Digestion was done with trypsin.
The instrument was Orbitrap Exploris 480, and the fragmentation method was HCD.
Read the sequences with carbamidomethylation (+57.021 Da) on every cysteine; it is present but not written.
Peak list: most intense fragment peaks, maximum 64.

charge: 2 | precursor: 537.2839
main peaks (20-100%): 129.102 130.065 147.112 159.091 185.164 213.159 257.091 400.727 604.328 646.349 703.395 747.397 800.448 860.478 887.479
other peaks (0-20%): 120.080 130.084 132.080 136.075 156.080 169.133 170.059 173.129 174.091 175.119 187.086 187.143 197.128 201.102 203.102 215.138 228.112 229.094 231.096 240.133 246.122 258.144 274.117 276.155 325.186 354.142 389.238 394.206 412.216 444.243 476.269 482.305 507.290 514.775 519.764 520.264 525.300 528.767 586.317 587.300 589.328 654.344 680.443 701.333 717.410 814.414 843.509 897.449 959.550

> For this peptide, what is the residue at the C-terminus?
Residue: lysine (K).

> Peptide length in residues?
Length: 9 residues.

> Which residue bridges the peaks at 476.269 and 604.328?
The gap equals 128.059 and corresponds to glutamine (Q), which has a residue mass of 128.059.

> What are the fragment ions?
m/z 147.112: y1 +K
m/z 276.155: y2 +E
m/z 389.238: y3 +I
m/z 476.269: y4 +S
m/z 604.328: y5 +Q
m/z 703.395: y6 +V
m/z 800.448: y7 +P
m/z 400.727: y7²⁺
m/z 887.479: y8 +S
m/z 444.243: y8²⁺
m/z 274.117: b2 +WS
m/z 129.102: y1-H2O
m/z 130.084: y1-NH3
m/z 258.144: y2-H2O
m/z 586.317: y5-H2O
m/z 587.300: y5-NH3
m/z 246.122: a2
m/z 528.767: p-NH3²⁺
m/z 169.133: int(PV-CO)
m/z 197.128: int(PV)
m/z 325.186: int(PVQ)
m/z 412.216: int(SPVQ)
m/z 525.300: int(PVQSI)
m/z 654.344: int(PVQSIE)
m/z 159.091: Imm-W

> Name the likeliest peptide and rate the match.
#1 WSPVQSIEK | 0.99

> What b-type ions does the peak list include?
b2.

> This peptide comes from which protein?
Ubiquitin-conjugating enzyme E2 G2 (ubc-14, Q9U1Q1), residues 110 to 118.

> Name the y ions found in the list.
y1, y2, y3, y4, y5, y6, y7 and y8.

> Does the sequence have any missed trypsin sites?
Zero missed sites.